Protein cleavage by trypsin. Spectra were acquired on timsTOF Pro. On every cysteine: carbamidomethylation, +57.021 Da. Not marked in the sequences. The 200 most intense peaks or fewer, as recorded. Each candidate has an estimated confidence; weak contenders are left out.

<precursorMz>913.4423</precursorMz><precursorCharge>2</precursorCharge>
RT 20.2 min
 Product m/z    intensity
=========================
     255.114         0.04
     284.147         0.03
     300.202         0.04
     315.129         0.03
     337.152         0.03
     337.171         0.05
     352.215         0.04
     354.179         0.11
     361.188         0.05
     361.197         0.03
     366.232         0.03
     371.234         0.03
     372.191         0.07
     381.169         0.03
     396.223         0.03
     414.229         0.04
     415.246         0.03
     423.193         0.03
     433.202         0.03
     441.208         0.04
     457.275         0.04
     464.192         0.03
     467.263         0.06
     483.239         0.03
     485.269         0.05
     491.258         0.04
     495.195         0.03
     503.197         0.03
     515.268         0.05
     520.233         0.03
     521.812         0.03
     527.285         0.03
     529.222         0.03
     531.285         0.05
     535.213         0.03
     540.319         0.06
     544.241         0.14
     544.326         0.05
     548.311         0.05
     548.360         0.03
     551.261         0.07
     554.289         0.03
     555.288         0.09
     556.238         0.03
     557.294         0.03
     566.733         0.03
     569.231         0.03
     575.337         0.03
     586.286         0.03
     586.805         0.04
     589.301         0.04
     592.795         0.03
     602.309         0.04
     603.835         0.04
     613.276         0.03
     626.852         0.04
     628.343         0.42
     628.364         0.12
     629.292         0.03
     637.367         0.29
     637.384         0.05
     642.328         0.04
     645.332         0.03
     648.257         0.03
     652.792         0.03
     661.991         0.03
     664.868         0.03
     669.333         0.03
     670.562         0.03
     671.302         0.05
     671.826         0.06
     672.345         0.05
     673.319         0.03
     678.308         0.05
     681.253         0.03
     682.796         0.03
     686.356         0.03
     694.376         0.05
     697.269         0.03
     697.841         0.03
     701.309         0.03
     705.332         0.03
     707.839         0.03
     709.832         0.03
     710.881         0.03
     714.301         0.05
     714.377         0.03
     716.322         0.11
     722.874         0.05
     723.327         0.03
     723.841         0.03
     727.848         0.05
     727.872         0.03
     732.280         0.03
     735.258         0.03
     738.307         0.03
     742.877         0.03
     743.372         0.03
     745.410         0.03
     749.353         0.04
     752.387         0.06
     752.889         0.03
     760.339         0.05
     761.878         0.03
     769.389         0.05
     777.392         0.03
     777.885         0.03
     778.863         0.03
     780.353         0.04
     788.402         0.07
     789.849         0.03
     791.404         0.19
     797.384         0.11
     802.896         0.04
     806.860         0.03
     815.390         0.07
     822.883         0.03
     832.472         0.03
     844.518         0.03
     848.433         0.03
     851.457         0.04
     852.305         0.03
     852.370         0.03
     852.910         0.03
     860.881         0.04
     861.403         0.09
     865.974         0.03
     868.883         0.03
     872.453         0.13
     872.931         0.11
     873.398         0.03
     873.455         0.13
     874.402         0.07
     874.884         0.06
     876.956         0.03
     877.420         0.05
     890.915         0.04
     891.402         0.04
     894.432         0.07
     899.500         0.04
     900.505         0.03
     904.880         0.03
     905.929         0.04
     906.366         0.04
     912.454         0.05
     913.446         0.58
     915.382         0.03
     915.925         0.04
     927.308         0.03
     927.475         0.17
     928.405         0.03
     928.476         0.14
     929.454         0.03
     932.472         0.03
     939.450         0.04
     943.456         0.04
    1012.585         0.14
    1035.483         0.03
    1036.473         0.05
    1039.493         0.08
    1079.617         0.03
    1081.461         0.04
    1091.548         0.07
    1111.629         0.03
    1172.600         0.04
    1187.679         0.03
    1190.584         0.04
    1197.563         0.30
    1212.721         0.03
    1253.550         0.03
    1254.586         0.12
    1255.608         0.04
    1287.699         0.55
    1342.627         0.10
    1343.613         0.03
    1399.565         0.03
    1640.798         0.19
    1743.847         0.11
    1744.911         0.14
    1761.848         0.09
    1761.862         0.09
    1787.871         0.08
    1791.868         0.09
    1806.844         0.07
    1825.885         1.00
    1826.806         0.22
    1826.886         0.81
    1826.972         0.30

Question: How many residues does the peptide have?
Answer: It has 18 residues.

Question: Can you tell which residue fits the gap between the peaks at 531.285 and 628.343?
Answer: The separation is 97.058, consistent with proline (P) at residue mass 97.053.

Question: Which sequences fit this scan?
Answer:
* ANSVLSGGTTM[Oxidation]YPGIADR | 0.99

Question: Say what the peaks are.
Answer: parent (1825.885), parent 13C (1826.886), parent²⁺ (913.446), y6 (628.343), y11 (1197.563), y7 (791.404), y16 (1640.798), y12 (1254.586), b4-H2O (354.179), b6-NH3 (555.288), y9 (1039.493), b4 (372.191), b5-H2O (467.263), b5 (485.269), y14²⁺ (727.848), y3 (361.188), y13²⁺ (671.302), b9-H2O (769.389), y5 (531.285), a5 (457.275), b3-H2O (255.114), y12-CH4SO (1190.584), b11 (1035.483), b8-NH3 (669.333), b8 (686.356), b6-H2O (554.289), y15²⁺ (777.392)

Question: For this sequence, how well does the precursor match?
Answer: The m/z should be 913.4411 in theory, so the error is +1.3 ppm.

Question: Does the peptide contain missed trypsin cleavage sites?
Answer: The peptide contains none.

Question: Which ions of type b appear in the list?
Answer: b4, b5, b8 and b11.